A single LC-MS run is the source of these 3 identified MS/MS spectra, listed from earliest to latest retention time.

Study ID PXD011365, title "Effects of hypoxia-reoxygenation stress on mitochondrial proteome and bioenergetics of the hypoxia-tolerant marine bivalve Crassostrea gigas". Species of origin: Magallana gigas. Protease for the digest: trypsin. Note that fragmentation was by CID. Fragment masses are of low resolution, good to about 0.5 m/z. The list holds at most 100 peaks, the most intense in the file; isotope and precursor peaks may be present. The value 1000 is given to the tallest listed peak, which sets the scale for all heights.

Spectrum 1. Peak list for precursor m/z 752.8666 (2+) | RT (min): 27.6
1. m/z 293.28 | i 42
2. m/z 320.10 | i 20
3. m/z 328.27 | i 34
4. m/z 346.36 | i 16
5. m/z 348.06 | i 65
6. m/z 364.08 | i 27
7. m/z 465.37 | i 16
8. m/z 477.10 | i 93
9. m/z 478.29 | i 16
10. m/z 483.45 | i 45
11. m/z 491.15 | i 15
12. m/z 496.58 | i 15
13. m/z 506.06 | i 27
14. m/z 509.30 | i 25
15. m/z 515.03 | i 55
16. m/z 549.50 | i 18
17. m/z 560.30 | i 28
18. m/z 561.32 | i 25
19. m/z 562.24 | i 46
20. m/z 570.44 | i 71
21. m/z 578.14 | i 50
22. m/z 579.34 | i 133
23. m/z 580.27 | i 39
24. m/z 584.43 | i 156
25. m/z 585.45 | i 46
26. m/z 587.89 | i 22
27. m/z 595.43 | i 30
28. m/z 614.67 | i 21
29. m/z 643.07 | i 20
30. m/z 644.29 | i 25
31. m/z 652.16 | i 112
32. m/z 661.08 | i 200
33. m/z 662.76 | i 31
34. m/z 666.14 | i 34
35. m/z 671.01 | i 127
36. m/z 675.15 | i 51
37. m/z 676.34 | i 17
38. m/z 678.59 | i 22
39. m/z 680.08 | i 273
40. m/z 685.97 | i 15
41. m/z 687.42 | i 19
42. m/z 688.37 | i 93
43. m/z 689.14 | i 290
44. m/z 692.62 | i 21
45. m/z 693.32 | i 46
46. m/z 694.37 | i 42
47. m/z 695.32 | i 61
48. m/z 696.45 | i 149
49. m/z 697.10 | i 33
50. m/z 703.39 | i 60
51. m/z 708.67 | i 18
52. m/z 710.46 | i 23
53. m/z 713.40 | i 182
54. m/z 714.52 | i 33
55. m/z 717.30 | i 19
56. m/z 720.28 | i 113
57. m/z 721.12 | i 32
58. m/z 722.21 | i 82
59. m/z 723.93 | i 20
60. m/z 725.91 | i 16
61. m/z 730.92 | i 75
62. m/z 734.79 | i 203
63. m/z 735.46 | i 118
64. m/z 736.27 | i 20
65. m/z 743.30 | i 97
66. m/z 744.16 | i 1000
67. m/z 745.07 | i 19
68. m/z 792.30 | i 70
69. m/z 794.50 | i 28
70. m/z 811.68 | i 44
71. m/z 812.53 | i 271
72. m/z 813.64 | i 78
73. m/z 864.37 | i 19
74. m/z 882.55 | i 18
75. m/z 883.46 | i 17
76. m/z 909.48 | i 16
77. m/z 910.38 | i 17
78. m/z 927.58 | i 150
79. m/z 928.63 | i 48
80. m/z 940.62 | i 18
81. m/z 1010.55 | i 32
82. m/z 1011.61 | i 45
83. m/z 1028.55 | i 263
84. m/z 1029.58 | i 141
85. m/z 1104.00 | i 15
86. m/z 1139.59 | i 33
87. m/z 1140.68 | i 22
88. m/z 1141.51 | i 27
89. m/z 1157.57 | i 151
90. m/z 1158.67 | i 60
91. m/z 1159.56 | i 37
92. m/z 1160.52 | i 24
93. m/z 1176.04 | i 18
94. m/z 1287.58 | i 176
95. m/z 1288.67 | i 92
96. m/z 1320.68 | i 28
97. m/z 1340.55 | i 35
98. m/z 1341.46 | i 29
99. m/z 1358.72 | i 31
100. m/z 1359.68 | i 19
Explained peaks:
* 328.27 = y3-H2O
* 477.10 = b4
* 478.29 = b4 M+1
* 483.45 = y4
* 560.30 = b5-H2O
* 578.14 = b5
* 579.34 = y10(2+)
* 584.43 = y5
* 585.45 = y5 M+1
* 661.08 = y11(2+)
* 680.08 = b12(2+)
* 693.32 = b6
* 695.32 = y6-H2O
* 696.45 = y12(2+) or y6-NH3
* 713.40 = y6
* 714.52 = y6 M+1
* 744.16 = p-H2O(2+)
* 792.30 = b7
* 794.50 = y7-H2O
* 812.53 = y7
* 813.64 = y7 M+1
* 927.58 = y8
* 928.63 = y8 M+1
* 1010.55 = y9-H2O
* 1011.61 = y9-NH3
* 1028.55 = y9
* 1029.58 = y9 M+1
* 1139.59 = y10-H2O
* 1140.68 = y10-H2O M+1
* 1141.51 = b10-H2O
* 1157.57 = y10
* 1158.67 = y10 M+1
* 1287.58 = b11
* 1288.67 = b11 M+1
* 1320.68 = y11
* 1340.55 = b12-H2O
* 1341.46 = b12-H2O M+1
* 1358.72 = b12
* 1359.68 = b12 M+1
Matches:
#1 [+42.0106]-AAYETDVETHKAK - 99%
PTMs: acetylation on the N-terminus | Backbone bonds with an ion: 10 of 12 | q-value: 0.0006 | Precursor neutral mass: 1503.719 Da

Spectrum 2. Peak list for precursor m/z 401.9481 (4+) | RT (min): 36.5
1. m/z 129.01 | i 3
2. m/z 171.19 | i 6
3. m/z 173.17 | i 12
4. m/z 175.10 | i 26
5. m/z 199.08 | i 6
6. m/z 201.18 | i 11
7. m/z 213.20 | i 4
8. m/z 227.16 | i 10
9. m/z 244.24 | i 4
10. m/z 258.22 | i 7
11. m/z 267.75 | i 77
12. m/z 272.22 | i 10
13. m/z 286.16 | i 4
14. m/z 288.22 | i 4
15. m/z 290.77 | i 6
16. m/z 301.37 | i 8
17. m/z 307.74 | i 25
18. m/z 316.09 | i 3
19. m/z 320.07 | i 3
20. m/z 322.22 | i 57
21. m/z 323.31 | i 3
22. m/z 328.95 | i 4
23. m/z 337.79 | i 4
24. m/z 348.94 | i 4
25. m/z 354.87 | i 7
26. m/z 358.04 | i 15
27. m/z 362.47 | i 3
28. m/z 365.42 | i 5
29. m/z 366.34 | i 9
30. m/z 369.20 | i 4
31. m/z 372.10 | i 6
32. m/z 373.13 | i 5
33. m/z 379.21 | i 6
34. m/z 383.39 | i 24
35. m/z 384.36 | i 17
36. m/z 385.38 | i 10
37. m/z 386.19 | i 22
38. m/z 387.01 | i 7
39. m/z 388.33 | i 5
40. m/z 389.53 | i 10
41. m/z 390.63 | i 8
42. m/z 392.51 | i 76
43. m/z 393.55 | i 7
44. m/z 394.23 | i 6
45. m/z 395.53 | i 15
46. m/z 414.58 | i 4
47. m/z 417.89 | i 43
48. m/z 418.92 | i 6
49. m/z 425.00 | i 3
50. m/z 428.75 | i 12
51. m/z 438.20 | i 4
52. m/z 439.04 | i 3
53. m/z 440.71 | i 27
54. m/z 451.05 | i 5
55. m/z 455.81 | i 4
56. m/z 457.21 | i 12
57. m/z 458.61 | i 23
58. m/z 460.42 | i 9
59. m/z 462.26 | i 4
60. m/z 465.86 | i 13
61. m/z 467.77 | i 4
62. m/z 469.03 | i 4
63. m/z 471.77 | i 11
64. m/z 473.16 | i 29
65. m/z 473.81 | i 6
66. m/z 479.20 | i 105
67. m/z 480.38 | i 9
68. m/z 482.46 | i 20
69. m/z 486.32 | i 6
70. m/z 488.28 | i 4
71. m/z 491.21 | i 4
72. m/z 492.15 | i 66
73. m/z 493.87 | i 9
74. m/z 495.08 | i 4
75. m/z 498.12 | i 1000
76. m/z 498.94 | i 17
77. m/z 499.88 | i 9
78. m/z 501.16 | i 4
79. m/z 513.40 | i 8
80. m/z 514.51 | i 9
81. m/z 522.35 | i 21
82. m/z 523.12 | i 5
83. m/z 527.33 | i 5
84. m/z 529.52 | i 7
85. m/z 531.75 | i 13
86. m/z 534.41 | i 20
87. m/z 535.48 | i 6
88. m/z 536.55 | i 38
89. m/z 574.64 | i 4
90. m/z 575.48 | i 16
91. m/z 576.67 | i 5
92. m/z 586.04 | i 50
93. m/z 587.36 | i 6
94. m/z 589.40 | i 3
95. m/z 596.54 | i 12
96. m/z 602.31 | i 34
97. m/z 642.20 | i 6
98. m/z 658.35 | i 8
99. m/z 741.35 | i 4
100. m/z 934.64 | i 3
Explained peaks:
* 175.10 = y1
* 267.75 = y4(2+)
* 322.22 = y2
* 417.89 = y6(2+)
* 440.71 = y10(3+)
* 479.20 = y11(3+)
* 498.12 = y12(3+)
* 536.55 = b9(2+)
Matches:
#1 IGDKEVEYHPDFR - 99%
PTMs: none | Backbone bonds with an ion: 7 of 12 | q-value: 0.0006 | Precursor neutral mass: 1603.763 Da

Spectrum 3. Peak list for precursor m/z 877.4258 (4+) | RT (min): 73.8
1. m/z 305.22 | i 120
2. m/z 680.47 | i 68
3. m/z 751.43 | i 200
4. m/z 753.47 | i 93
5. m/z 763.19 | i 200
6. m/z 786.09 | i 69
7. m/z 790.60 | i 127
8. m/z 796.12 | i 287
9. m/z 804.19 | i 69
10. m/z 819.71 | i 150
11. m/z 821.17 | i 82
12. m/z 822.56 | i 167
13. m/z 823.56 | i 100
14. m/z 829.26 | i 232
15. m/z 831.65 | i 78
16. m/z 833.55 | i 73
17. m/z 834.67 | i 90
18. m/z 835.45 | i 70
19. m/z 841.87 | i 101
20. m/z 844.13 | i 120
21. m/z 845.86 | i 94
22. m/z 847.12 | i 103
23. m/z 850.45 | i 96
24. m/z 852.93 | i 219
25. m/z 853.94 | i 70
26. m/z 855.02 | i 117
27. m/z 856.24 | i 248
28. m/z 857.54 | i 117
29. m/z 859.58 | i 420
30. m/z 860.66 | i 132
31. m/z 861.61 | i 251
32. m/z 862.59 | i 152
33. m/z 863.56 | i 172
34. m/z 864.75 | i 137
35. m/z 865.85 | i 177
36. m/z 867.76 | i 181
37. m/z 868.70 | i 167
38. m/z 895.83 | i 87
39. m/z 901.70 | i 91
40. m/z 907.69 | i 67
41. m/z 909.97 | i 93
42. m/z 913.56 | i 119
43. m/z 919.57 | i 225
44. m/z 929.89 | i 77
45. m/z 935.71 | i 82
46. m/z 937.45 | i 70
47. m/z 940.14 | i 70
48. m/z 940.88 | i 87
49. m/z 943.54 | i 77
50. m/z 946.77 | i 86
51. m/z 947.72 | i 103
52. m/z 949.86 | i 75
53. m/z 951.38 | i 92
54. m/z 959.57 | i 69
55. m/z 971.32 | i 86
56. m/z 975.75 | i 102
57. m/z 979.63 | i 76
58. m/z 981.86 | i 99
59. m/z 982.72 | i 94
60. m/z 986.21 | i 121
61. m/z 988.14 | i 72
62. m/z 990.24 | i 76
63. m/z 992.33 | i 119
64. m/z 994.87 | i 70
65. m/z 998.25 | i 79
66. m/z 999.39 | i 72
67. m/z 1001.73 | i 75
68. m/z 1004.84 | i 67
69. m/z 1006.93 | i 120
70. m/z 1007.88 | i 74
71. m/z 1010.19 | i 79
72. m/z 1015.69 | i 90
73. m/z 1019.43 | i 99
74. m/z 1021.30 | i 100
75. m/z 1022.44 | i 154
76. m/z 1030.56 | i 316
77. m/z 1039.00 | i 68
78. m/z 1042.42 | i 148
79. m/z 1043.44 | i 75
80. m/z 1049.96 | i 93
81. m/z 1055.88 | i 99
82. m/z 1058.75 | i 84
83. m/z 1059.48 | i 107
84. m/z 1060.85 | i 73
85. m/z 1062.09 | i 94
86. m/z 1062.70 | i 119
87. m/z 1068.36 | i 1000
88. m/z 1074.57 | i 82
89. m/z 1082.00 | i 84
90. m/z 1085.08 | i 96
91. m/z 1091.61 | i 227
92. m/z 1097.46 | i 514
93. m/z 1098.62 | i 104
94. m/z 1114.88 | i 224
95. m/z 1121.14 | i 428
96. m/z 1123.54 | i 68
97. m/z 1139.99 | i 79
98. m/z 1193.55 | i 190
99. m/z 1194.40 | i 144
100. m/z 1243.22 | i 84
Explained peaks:
* 305.22 = y3
* 680.47 = y6
* 751.43 = y7
* 822.56 = y8
* 823.56 = y8 M+1
* 951.38 = y9
* 992.33 = y28(3+) or b28(3+)
* 1015.69 = b19(2+)
* 1022.44 = y10
* 1030.56 = y29(3+) or b29(3+)
* 1059.48 = b10-NH3
* 1068.36 = b30(3+)
* 1097.46 = b31(3+)
* 1121.14 = b32(3+)
* 1193.55 = b22(2+)
* 1243.22 = b23(2+)
Matches:
#1 TLGFNEDKGNFHNISLGQGQEVVAEAAM[+15.9949]DLSAK - 99%
PTMs: oxidation on M28 | Backbone bonds with an ion: 10 of 32 | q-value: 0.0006 | Precursor neutral mass: 3505.674 Da